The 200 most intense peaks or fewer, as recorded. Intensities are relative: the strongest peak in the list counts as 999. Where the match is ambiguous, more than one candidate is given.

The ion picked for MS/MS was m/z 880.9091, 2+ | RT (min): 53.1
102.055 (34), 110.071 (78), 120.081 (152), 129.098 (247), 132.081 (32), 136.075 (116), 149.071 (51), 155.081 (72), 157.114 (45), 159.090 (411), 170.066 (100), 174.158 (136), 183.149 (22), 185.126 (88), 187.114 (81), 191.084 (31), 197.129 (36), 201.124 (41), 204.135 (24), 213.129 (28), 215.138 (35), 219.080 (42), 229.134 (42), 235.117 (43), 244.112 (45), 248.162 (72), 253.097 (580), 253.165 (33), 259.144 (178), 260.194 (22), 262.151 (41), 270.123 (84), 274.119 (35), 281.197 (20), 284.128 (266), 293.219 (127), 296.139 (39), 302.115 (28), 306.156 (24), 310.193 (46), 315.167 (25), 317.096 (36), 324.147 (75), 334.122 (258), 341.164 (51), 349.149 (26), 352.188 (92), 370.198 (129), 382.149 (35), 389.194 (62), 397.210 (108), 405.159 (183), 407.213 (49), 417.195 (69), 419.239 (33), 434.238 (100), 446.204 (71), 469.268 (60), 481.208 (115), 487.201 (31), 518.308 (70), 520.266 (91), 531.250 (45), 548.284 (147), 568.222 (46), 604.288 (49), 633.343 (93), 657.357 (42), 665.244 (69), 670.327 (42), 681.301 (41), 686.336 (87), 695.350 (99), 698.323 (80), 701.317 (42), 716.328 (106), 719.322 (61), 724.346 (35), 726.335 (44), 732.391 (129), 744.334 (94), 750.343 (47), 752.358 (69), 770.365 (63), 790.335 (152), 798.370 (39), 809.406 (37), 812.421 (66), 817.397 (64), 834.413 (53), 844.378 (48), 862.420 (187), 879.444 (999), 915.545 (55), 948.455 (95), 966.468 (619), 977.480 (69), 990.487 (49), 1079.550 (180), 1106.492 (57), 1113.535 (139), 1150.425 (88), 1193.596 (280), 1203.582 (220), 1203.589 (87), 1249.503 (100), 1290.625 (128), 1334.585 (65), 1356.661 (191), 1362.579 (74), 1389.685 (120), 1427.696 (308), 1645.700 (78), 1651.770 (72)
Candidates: {"WM(ox)AYNLSPSFNWTK": "almost certain"}
Molecular formula: C83H113N19O22S | Monoisotopic mass: 1759.8028 Da | Matched intensity: 31% | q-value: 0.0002 | Measured neutral mass: 1759.804 Da | Stretches of unproven order: W1-M2, S7-S9, T13-K14
Peaks accounted for:
- 248.162: y2
- 434.238: y3
- 548.284: y4
- 695.350: y5
- 966.468: y8
- 1079.550: y9
- 1193.596: y10
- 1356.661: y11
- 1427.696: y12
- 334.122: b2
- 405.159: b3
- 568.222: b4
- 531.250: y4-NH3
- 948.455: y8-H2O
- 670.327: y11-NH3++
- 270.123: b2-CH4SO
- 665.244: b5-NH3
- 315.167: internal NLS
- 349.149: internal AYN
- 446.204: internal PSFN
- 120.081: F immonium
- 136.075: Y immonium
- 159.090: W immonium

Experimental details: Protein cleavage by trypsin.